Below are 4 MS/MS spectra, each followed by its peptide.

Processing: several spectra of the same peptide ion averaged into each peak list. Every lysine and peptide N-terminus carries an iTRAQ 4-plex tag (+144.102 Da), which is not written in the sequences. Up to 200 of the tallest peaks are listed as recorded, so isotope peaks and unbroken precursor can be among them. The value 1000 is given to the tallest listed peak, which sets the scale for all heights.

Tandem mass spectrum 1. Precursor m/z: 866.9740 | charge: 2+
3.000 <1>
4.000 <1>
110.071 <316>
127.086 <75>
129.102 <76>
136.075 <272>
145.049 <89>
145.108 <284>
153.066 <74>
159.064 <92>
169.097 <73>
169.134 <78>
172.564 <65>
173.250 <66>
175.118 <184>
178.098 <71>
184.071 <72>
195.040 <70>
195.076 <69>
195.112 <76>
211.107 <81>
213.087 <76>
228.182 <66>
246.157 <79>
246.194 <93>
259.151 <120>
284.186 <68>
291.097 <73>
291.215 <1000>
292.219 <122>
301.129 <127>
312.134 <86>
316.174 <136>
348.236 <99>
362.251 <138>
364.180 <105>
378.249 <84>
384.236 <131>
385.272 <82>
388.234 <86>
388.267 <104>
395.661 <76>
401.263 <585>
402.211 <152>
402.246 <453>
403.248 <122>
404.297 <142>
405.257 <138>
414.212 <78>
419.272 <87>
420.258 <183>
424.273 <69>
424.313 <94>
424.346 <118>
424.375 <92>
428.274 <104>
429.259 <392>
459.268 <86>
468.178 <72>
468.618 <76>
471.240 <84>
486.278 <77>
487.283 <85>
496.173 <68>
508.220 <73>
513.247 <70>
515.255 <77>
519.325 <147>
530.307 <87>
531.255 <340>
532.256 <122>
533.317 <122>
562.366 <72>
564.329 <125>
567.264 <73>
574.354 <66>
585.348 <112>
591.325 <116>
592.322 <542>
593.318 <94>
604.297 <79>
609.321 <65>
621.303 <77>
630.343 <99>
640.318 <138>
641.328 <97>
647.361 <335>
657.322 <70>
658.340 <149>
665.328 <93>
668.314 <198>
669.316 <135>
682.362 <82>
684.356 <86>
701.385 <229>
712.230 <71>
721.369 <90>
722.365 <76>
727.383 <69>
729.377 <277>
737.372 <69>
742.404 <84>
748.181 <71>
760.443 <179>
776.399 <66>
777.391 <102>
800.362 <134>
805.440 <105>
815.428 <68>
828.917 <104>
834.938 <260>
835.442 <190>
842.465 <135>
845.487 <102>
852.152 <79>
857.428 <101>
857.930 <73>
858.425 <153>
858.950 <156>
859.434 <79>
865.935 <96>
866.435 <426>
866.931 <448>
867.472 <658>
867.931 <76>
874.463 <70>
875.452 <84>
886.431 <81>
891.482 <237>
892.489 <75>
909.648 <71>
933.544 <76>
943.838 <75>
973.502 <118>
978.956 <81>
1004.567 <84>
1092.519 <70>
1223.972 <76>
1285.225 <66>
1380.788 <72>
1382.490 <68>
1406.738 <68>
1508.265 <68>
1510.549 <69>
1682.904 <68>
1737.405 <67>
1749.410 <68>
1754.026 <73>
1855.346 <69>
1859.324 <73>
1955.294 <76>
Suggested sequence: NGIYHLMINNQK
P(correct): 99%
Marked peaks:
* 291.215 = y1
* 419.272 = y2
* 533.317 = y3
* 647.361 = y4
* 760.443 = y5
* 891.482 = y6
* 1004.567 = y7
* 259.151 = b1
* 316.174 = b2
* 429.259 = b3
* 592.322 = b4
* 729.377 = b5
* 842.465 = b6
* 973.502 = b7
* 402.246 = y2-NH3
* 874.463 = y6-NH3
* 401.263 = a3
* 564.329 = a4
* 701.385 = a5
* 414.212 = IYH internal
* 471.240 = GIYH internal
* 110.071 = immonium H
* 136.075 = immonium Y
* 145.108 = cleaved tag
* 292.219 = y1 13C
* 403.248 = y2-NH3 13C
* 593.318 = b4 13C
* 892.489 = y6 13C

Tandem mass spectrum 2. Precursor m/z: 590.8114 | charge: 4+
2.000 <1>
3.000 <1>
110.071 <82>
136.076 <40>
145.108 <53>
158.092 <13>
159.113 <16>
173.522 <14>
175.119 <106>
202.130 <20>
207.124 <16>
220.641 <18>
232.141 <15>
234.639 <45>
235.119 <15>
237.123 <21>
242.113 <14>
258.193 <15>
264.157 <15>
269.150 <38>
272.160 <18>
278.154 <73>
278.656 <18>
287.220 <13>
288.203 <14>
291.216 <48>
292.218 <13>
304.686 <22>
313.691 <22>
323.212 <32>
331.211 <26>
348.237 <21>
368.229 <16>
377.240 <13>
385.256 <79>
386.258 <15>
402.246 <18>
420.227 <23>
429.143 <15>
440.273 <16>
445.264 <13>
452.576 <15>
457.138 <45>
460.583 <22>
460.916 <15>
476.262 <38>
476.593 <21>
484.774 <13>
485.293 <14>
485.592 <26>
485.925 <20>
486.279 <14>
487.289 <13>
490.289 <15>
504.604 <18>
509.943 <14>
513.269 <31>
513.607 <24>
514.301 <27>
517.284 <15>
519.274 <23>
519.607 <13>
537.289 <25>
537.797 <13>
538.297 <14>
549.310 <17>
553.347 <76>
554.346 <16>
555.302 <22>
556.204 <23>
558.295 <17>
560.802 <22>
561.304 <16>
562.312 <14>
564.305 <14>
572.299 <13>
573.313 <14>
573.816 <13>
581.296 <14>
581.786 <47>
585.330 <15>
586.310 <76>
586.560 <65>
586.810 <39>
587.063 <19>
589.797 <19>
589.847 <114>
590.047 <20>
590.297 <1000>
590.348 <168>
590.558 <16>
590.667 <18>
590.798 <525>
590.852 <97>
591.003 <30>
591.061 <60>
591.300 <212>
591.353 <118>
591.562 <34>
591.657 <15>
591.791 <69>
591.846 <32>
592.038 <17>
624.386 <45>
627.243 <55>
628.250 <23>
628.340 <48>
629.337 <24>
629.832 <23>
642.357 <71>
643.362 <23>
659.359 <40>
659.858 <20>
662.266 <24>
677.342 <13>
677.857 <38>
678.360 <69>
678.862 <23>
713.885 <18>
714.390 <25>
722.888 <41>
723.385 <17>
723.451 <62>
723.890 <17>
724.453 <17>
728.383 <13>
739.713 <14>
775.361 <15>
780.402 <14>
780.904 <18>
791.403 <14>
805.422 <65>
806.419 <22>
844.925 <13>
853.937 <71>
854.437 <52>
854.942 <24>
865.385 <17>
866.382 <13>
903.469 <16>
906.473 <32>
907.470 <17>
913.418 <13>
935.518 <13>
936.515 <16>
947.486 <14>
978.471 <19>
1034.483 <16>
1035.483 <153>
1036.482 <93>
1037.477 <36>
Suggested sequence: SVHSVFDKEHTYQEPLR
P(correct): 99%
Marked peaks:
* 175.119 = y1
* 288.203 = y2
* 385.256 = y3
* 514.301 = y4
* 642.357 = y5
* 805.422 = y6
* 906.473 = y7
* 722.888 = y10++
* 780.402 = y11++
* 853.937 = y12++
* 903.469 = y13++
* 677.342 = y15+++
* 232.141 = b1
* 331.211 = b2
* 234.639 = b3++
* 555.302 = b4
* 278.154 = b4++
* 659.359 = b9++
* 485.592 = b10+++
* 519.274 = b11+++
* 158.092 = y1-NH3
* 368.229 = y3-NH3
* 713.885 = y10-H2O++
* 844.925 = y12-H2O++
* 537.289 = b4-H2O
* 269.150 = b4-H2O++
* 440.273 = a3
* 586.310 = p-H2O++++
* 586.560 = p-NH3++++
* 402.246 = KE internal
* 110.071 = immonium H
* 136.076 = immonium Y
* 145.108 = cleaved tag
* 278.656 = b4++ 13C
* 386.258 = y3 13C
* 485.925 = b10+++ 13C
* 519.607 = b11+++ 13C
* 538.297 = b4-H2O 13C
* 586.810 = p-NH3++++ 13C
* 587.063 = p-NH3++++ 13C2
* 643.362 = y5 13C
* 659.858 = b9++ 13C
* 714.390 = y10-H2O++ 13C
* 723.385 = y10++ 13C
* 723.890 = y10++ 13C2
* 780.904 = y11++ 13C
* 806.419 = y6 13C
* 854.437 = y12++ 13C
* 854.942 = y12++ 13C2
* 907.470 = y7 13C

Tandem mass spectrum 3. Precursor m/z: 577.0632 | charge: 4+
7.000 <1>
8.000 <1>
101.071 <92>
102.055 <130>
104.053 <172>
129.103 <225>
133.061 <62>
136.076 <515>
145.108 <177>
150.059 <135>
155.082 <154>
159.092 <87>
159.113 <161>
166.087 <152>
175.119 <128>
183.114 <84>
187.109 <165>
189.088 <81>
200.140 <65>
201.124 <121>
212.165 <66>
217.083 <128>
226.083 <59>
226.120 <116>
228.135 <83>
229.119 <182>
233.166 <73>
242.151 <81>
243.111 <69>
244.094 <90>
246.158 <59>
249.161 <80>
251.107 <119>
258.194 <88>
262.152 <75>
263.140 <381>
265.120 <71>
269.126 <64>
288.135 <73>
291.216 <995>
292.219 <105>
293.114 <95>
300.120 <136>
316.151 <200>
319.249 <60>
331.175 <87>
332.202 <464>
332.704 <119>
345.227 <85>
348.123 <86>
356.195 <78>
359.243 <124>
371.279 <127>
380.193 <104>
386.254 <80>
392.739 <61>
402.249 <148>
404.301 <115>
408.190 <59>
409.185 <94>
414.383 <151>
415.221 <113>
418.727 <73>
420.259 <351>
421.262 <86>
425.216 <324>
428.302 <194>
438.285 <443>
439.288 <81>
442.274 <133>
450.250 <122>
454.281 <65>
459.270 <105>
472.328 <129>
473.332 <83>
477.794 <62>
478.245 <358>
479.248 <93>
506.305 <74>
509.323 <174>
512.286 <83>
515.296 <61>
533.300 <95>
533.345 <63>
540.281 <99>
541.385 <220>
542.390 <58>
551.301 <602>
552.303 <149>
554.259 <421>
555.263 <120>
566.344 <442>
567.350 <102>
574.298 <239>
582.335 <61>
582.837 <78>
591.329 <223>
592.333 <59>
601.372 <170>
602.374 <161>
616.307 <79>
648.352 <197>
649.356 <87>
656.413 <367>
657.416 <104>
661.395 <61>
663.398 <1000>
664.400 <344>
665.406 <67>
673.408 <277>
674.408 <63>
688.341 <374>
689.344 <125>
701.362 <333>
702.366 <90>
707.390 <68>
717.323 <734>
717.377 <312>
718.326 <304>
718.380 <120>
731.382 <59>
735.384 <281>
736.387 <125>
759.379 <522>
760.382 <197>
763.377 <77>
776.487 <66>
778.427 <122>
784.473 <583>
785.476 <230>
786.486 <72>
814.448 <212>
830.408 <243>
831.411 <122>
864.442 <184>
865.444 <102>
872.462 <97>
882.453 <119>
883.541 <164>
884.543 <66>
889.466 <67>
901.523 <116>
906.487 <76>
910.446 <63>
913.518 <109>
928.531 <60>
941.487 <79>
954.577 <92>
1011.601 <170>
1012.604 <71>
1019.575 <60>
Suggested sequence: SINDNAISVEVIQNIMEK
P(correct): 99%
Marked peaks:
* 291.216 = y1
* 420.259 = y2
* 551.301 = y3
* 778.427 = y5
* 906.487 = y6
* 1019.575 = y7
* 345.227 = b2
* 459.270 = b3
* 574.298 = b4
* 688.341 = b5
* 759.379 = b6
* 872.462 = b7
* 402.249 = y2-H2O
* 889.466 = y6-NH3
* 941.487 = b8-H2O
* 731.382 = a6
* 316.151 = SVE internal
* 356.195 = IQN internal
* 415.221 = SVEV internal
* 101.071 = immonium Q
* 102.055 = immonium E
* 104.053 = immonium M
* 145.108 = cleaved tag
* 292.219 = y1 13C
* 421.262 = y2 13C
* 552.303 = y3 13C
* 689.344 = b5 13C
* 760.382 = b6 13C

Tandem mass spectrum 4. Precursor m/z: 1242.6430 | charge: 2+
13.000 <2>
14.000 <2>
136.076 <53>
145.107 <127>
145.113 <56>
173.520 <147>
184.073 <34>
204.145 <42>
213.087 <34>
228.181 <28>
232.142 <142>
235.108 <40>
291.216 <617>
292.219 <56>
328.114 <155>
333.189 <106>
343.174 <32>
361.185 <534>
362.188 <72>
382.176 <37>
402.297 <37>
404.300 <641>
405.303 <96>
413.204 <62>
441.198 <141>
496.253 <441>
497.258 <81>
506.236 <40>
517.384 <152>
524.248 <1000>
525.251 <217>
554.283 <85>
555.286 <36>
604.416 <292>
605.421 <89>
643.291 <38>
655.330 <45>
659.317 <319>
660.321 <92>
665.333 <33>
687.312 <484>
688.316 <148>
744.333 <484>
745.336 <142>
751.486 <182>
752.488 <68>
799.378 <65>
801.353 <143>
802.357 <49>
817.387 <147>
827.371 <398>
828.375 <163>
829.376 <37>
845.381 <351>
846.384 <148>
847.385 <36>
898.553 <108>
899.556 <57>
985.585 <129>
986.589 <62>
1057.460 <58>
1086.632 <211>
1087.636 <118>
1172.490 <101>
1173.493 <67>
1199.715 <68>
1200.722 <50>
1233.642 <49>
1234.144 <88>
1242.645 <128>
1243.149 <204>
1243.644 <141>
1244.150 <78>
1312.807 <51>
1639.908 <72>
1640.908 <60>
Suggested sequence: SEYYGTPDDLITSFFSIIK
P(correct): 99%
Marked peaks:
* 291.216 = y1
* 404.300 = y2
* 517.384 = y3
* 604.416 = y4
* 751.486 = y5
* 898.553 = y6
* 985.585 = y7
* 1086.632 = y8
* 1199.715 = y9
* 1312.807 = y10
* 1639.908 = y13
* 232.142 = b1
* 361.185 = b2
* 524.248 = b3
* 687.312 = b4
* 744.333 = b5
* 845.381 = b6
* 1057.460 = b8
* 1172.490 = b9
* 343.174 = b2-H2O
* 506.236 = b3-H2O
* 827.371 = b6-H2O
* 204.145 = a1
* 333.189 = a2
* 496.253 = a3
* 659.317 = a4
* 817.387 = a6
* 1233.642 = p-H2O++
* 1242.645 = p++
* 213.087 = PD internal
* 235.108 = SF internal
* 328.114 = PDD internal
* 382.176 = SFF internal
* 441.198 = PDDL internal
* 554.283 = PDDLI internal
* 655.330 = PDDLIT internal
* 136.076 = immonium Y
* 145.107 = cleaved tag
* 292.219 = y1 13C
* 362.188 = b2 13C
* 405.303 = y2 13C
* 497.258 = a3 13C
* 525.251 = b3 13C
* 555.286 = PDDLI internal 13C
* 605.421 = y4 13C
* 660.321 = a4 13C
* 688.316 = b4 13C
* 745.336 = b5 13C
* 752.488 = y5 13C
* 828.375 = b6-H2O 13C
* 829.376 = b6-H2O 13C2
* 846.384 = b6 13C
* 847.385 = b6 13C2
* 899.556 = y6 13C
* 986.589 = y7 13C
* 1087.636 = y8 13C
* 1173.493 = b9 13C
* 1200.722 = y9 13C
* 1234.144 = p-H2O++ 13C
* 1243.149 = p++ 13C
* 1243.644 = p++ 13C2
* 1244.150 = p++ 13C3
* 1640.908 = y13 13C

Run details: The specimen is from Plasmodium falciparum. Fragmented by HCD.